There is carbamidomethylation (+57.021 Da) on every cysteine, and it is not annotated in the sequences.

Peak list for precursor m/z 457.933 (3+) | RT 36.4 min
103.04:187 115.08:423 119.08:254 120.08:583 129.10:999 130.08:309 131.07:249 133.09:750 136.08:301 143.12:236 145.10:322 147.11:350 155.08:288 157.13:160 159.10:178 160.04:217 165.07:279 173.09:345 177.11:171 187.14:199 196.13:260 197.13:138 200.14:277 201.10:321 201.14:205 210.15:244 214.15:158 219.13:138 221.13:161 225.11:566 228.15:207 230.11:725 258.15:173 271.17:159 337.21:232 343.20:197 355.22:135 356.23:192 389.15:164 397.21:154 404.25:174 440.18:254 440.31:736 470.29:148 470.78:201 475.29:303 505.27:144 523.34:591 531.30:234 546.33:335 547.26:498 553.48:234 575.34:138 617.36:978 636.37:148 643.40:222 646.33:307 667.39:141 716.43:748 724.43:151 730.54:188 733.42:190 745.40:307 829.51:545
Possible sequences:
- EAITQIVAAAKEK: 0.99
Mods: none
Formula: C60H106N16O20
Calculated mass: 1370.7769 Da
Backbone bonds with an ion: 7 of 12
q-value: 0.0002
Protein match: Ribosomal protein (LOC112276164, A9U1W9)
Protein positions: 11-23
Fragment matches: 129.10 (y1-H2O+), 617.36 (y6+), 716.43 (y7+), 829.51 (y8+), 147.11 (y1+), 173.09 (a2+), 546.33 (y5+), 475.29 (y4+), 470.78 (y9-NH3++), 343.20 (internal ITQ), 404.25 (y3+), 258.15 (y2-H2O+), 397.21 (b4-H2O+), 470.29 (y9-H2O++)

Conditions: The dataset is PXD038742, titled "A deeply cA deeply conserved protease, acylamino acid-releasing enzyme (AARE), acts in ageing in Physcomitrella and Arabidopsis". The sample: organism: Physcomitrella patens. Protein cleavage by trypsin. Instrument: Q Exactive.